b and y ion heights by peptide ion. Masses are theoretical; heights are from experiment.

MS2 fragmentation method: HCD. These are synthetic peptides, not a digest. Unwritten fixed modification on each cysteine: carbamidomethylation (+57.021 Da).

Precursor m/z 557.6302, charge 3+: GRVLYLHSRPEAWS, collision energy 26
106.050: 22.6 y1
292.129: 8.5 y2
420.248: 10.9 b7 2+
463.764: 2.0 b8 2+
485.230: 12.6 y8 2+
541.815: 7.0 b9 2+
589.346: 7.6 b5
590.341: 2.8 b10 2+
654.862: 13.2 b11 2+
690.381: 100.0 b12 2+
702.430: 13.2 b6
729.380: 3.9 y12 2+
745.363: 2.4 y6
783.420: 51.7 b13 2+
832.395: 14.1 y7
969.454: 4.8 y8

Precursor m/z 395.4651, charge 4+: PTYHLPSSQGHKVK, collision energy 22
147.113: 3.3 y1
199.108: 1.0 b2
246.181: 1.1 y2
250.119: 9.0 b4 2+
256.171: 0.8 y4 2+
306.661: 16.8 b5 2+
323.182: 33.9 y9 3+
360.877: 3.5 y10 3+
362.171: 1.3 b3
374.276: 1.5 y3
392.227: 2.4 y7 2+
402.528: 2.1 b11 3+
406.563: 1.8 y11 3+
435.743: 9.0 y8 2+
445.226: 1.3 b12 3+
460.918: 4.5 y12 3+
478.249: 2.9 b13 3+
484.270: 100.0 y9 2+
494.600: 12.4 y13 3+
499.230: 39.3 b4
511.335: 0.9 y4
540.812: 4.3 y10 2+
568.357: 2.4 y5
609.341: 2.1 y11 2+
612.314: 4.8 b5
783.447: 2.4 y7
870.479: 1.9 y8

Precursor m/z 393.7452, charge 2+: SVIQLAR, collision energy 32
175.119: 17.0 y1
187.108: 29.2 b2
246.156: 8.6 y2
300.192: 8.5 b3
300.695: 3.7 y5 2+
359.240: 35.1 y3
487.299: 64.7 y4
600.383: 100.0 y5
699.451: 2.1 y6

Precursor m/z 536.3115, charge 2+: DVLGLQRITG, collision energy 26
177.087: 21.4 y2
215.103: 51.3 b2
290.171: 2.0 y3
328.187: 17.1 b3
344.211: 5.1 y6 2+
372.722: 1.3 y7 2+
385.208: 12.1 b4
391.730: 19.5 b7 2+
429.264: 70.3 y8 2+
446.272: 11.4 y4
448.272: 4.2 b8 2+
498.292: 9.5 b5
498.795: 12.7 b9 2+
574.331: 36.3 y5
626.351: 1.6 b6
687.415: 21.0 y6
744.436: 100.0 y7
782.452: 8.6 b7
857.520: 39.7 y8
895.536: 12.8 b8

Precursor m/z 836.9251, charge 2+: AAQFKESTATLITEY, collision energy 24
136.074: 9.1 Y immonium
143.081: 5.2 b2
182.081: 15.5 y1
271.140: 13.2 b3
311.124: 23.2 y2
412.171: 98.1 y3
418.208: 10.1 b4
518.259: 45.3 b10 2+
525.255: 23.6 y4
546.303: 8.7 b5
574.801: 58.8 b11 2+
631.343: 64.2 b12 2+
638.340: 14.7 y5
675.346: 14.1 b6
681.867: 72.3 b13 2+
739.387: 9.5 y6
746.388: 29.5 b14 2+
762.378: 29.8 b7
863.426: 9.7 b8
911.472: 3.5 y8
934.463: 35.4 b9
1035.510: 53.1 b10
1148.595: 91.1 b11
1255.642: 5.5 y11
1261.679: 100.0 b12
1362.726: 23.6 b13
1402.710: 5.3 y12

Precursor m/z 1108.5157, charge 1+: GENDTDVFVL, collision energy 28
187.071: 7.7 b2
231.170: 4.3 y2
301.114: 10.1 b3
378.239: 2.7 y3
416.141: 27.4 b4
517.189: 22.4 b5
632.216: 50.9 b6
731.284: 100.0 b7
878.353: 80.2 b8
977.421: 34.8 b9

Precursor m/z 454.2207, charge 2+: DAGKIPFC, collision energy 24
179.048: 89.6 y1
187.071: 45.9 b2
244.093: 2.4 b3
291.666: 3.4 b6 2+
326.117: 12.6 y2
372.188: 11.5 b4
396.707: 9.9 y7 2+
423.170: 76.4 y3
485.272: 25.5 b5
536.254: 12.4 y4
582.325: 8.3 b6
664.349: 4.9 y5
721.370: 100.0 y6
729.393: 29.7 b7
792.407: 1.5 y7

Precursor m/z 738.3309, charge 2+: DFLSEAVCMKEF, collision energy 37
166.086: 85.6 y1
263.103: 100.0 b2
376.187: 19.6 b3
423.224: 44.3 y3
463.219: 7.3 b4
554.264: 9.1 y4
714.295: 29.4 y5
884.400: 15.3 y7
1100.475: 9.7 y9

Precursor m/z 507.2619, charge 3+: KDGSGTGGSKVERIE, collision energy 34
148.060: 16.1 y1
244.129: 4.7 b2
261.145: 2.0 y2
301.151: 1.3 b3
323.182: 2.5 y5 2+
330.651: 0.5 b8 2+
387.229: 6.2 y6 2+
388.183: 0.7 b4
417.246: 7.9 y3
430.745: 3.7 y7 2+
438.215: 0.7 b10 2+
445.204: 1.1 b5
459.256: 3.6 y8 2+
487.767: 11.2 y9 2+
538.291: 7.8 y10 2+
546.288: 26.0 y4
552.270: 0.8 b12 2+
566.801: 15.4 y11 2+
603.273: 1.9 b7
610.318: 11.7 y12 2+
630.321: 6.2 b13 2+
638.828: 55.3 y13 2+
645.357: 40.9 y5
660.295: 3.8 b8
696.342: 100.0 y14 2+
747.327: 6.7 b9
773.452: 6.6 y6
860.484: 2.8 y7
875.422: 1.4 b10
917.505: 3.3 y8
974.527: 7.2 y9
1075.574: 1.2 y10
1132.596: 1.4 y11

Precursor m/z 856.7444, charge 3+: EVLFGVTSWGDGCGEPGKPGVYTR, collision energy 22
175.119: 6.1 y1
229.118: 31.0 b2
342.202: 34.9 b3
487.775: 20.6 y9 2+
489.271: 8.4 b4
546.292: 9.9 b5
645.361: 14.6 b6
689.333: 9.4 y13 2+
692.373: 15.3 y6
746.408: 6.6 b7
746.846: 5.4 y14 2+
775.357: 38.6 y15 2+
868.396: 35.2 y16 2+
911.912: 47.6 y17 2+
962.436: 100.0 y18 2+
974.542: 18.0 y9
1011.971: 19.8 y19 2+
1040.481: 95.4 y20 2+
1076.541: 5.0 b10
1114.016: 52.8 y21 2+
1170.557: 18.6 y22 2+